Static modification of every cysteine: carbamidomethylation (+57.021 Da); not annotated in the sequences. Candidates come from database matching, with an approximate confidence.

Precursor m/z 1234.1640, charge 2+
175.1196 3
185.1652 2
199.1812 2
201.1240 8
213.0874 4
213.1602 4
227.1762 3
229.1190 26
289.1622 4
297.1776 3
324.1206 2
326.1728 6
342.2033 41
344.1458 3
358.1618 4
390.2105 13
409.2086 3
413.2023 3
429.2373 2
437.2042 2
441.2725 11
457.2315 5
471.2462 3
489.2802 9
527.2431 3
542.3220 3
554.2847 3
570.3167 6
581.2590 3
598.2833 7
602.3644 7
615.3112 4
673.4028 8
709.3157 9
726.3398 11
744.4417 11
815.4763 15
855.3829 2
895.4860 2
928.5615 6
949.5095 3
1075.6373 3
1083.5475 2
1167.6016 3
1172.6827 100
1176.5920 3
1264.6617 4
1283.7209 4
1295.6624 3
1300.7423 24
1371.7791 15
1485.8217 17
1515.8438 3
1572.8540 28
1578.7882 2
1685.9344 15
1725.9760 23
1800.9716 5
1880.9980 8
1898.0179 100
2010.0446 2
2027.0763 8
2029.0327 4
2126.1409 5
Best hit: DLIVEPDLSNAQPFLAAALVTGGR (firm)
Modified residues: none
Calculated monoisotopic mass: 2466.3118 Da
Precursor error: +0.7 ppm
Backbone bonds with an ion: 21 of 23
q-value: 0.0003
From protein: 3-phosphoshikimate 1-carboxyvinyltransferase (aroA1, A0ABY3Z0P3)
Position in protein: 257-280
Neutral mass: 2466.313 Da
Assigned peaks: y(1)+ (175.1196) | y(3)+ (289.1622) | y(4)+ (390.2105) | y(5)+ (489.2802) | y(6)+ (602.3644) | y(7)+ (673.4028) | y(8)+ (744.4417) | y(9)+ (815.4763) | y(10)+ (928.5615) | y(11)+ (1075.6373) | y(12)+ (1172.6827) | y(13)+ (1300.7423) | y(14)+ (1371.7791) | y(15)+ (1485.8217) | y(16)+ (1572.8540) | y(17)+ (1685.9344) | y(18)+ (1800.9716) | y(19)+ (1898.0179) | y(19)++ (949.5095) | y(20)+ (2027.0763) | y(21)+ (2126.1409) | b(2)+ (229.1190) | b(3)+ (342.2033) | b(4)+ (441.2725) | b(5)+ (570.3167) | b(8)+ (895.4860) | b(11)+ (1167.6016) | b(12)+ (1295.6624) | y(13)-NH3+ (1283.7209) | y(19)-NH3+ (1880.9980) | y(20)-NH3+ (2010.0446) | a(2)+ (201.1240) | a(5)+ (542.3220) | internal IV-CO (185.1652) | internal LI-CO (199.1812) | internal PD (213.0874) | internal IV (213.1602) | internal LI (227.1762) | internal VEP (326.1728) | internal PDLS (413.2023) | internal PDLSNA (598.2833)

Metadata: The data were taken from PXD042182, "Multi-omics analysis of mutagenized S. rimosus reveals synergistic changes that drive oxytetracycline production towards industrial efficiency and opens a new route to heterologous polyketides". The sample derives from Streptomyces rimosus subsp. rimosus. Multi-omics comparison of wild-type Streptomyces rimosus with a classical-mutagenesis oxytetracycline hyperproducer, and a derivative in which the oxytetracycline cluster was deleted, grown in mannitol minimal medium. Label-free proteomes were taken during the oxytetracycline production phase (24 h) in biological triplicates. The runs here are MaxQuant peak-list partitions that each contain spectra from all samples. The sample: material: cells. The peptides come from proteins digested with trypsin. Mass spectrometer: Q Exactive HF. These are deconvoluted peaks, so an ion of higher charge, the precursor included, can appear at its 1+ m/z.